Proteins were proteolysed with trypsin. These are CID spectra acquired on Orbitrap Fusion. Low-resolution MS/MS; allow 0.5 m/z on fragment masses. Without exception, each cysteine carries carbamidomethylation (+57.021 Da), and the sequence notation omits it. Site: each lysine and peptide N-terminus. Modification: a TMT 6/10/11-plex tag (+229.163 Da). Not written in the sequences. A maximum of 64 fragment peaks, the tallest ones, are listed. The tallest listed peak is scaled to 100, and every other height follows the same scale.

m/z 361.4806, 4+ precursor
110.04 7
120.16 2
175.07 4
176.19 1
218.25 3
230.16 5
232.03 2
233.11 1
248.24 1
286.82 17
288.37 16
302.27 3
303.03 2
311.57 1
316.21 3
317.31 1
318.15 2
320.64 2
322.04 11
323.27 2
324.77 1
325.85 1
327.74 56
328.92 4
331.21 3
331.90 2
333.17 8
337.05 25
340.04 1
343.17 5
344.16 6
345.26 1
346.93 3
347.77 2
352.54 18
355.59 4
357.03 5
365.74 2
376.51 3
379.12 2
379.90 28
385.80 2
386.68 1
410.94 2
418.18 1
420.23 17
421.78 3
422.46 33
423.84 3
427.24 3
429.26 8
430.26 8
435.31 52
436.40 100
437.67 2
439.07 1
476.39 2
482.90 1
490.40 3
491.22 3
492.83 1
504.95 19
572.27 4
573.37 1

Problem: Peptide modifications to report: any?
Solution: No, none to report.

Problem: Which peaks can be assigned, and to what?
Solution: 175.07 (y_1) | 288.37 (y_2) | 435.31 (y_3) | 572.27 (y_4) | 286.82 (y_4 2+) | 343.17 (y_5 2+) | 379.90 (b_3 2+) | 436.40 (b_4 2+) | 504.95 (b_5 2+) | 337.05 (b_5 3+) | 420.23 (y_7-NH3 2+ or y_7-H2O 2+) | 110.04 (imm(H)) | 120.16 (imm(F)) | 573.37 (y_4 iso1)

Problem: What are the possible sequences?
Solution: KGNLHFIR (very high, 99%)

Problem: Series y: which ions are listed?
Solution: y1, y2, y3, y4 and y5.

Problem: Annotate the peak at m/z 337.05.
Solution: m/z 337.05, ion b_5 3+, the first 5 residues (KGNLH), charge 3+.

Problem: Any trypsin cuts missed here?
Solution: 1, namely after K1.

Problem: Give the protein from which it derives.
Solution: Pantothenate kinase 1 (PANK1, Q8TE04), residues 304 to 311; the same sequence is also encoded elsewhere (other genes: 1).